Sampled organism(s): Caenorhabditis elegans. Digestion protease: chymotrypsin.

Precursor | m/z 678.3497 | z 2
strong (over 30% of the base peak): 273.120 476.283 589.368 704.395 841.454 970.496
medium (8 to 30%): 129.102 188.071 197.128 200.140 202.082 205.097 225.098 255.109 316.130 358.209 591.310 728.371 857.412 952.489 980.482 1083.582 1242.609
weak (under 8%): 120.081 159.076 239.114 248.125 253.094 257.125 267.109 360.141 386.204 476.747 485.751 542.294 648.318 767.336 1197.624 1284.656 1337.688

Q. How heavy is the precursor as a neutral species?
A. 1354.685 Da, where the mass equals 2 times (m/z − 1.00728).

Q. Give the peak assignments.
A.
476.283,y(4)
589.368,y(5) +I
704.395,y(6) +D
841.454,y(7) +H
970.496,y(8) +E
485.751,y(8)²⁺
1083.582,y(9) +I
542.294,y(9)²⁺
1197.624,y(10) +N
1284.656,y(11) +S
159.076,b(2) +AS
273.120,b(3) +N
386.204,b(4) +I
767.336,b(7) +EHD
952.489,y(8)-H2O
476.747,y(8)-H2O²⁺
255.109,b(3)-H2O
358.209,a(4)
202.082,int SN
225.098,int HD-CO
239.114,int EH-CO
253.094,int HD
267.109,int EH

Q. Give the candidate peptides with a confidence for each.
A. ASNIEHDISTRL
Probability correct: 99%

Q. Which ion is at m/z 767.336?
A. It is b(7) at m/z 767.336: the first 7 residues (ASNIEHD), charge 1+.

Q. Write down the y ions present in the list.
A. y4, y5, y6, y7, y8, y9, y10 and y11.

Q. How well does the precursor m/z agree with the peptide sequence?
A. The theoretical m/z is 678.3493, which gives an error of +0.6 ppm.